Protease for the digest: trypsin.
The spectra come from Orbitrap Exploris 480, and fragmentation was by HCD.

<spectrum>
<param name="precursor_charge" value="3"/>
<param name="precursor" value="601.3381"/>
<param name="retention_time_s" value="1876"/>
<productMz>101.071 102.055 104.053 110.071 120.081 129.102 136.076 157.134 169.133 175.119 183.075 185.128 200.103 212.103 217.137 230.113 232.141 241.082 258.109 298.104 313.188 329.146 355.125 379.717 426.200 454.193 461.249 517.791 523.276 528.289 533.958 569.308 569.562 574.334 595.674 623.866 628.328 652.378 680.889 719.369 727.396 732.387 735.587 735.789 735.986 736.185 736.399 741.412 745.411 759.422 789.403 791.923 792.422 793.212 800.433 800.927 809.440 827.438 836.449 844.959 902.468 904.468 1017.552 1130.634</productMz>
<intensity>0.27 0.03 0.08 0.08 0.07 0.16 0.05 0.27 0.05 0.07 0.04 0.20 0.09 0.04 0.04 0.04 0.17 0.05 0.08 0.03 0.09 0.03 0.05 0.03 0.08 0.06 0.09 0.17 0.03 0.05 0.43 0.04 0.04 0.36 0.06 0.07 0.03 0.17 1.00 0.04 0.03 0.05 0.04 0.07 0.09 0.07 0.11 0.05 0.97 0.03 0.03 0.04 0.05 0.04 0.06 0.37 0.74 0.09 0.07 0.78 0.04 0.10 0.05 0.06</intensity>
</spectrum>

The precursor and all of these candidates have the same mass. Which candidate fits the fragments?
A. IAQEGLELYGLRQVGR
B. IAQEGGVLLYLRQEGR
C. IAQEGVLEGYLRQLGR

B, which is IAQEGGVLLYLRQEGR. b and y ions matched in the spectrum: 10 for A, 14 for B and 9 for C.

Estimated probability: 99%
Fragment ions: 101.071 (immonium Q); 102.055 (immonium E); 136.076 (immonium Y); 157.134 (a2); 175.119 (y1); 185.128 (b2); 200.103 (int AQ); 230.113 (int QE-28); 232.141 (y2); 258.109 (int QE); 313.188 (b3); 329.146 (int AQE); 379.717 (y6^2); 461.249 (y7^2); 517.791 (y8^2); 574.334 (y9^2); 623.866 (y10^2); 652.378 (y11^2); 680.889 (y12^2); 736.399 (y13-18^2); 745.411 (y13^2); 800.433 (y14-18^2); 800.927 (y14-17^2); 809.440 (y14^2); 836.449 (y15-17^2); 844.959 (y15^2); 904.468 (y7-17); 1017.552 (y8-17); 1130.634 (y9-17)